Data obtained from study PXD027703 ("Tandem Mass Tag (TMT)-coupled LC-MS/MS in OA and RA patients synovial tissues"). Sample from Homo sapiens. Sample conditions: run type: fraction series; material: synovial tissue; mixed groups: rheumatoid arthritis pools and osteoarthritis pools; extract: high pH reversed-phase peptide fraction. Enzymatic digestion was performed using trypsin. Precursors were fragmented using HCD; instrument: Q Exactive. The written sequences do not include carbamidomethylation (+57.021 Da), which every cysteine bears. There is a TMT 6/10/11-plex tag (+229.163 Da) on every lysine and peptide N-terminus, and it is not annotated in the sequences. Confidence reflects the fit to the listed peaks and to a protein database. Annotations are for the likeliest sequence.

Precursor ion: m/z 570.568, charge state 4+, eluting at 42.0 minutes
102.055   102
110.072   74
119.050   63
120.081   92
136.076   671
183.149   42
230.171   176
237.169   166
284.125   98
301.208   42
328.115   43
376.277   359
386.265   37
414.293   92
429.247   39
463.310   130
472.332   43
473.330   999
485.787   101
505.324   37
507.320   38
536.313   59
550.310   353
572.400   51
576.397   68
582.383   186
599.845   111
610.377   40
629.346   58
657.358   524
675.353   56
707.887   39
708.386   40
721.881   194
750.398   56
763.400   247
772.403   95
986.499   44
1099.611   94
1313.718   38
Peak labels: none
Putative IDs: not identified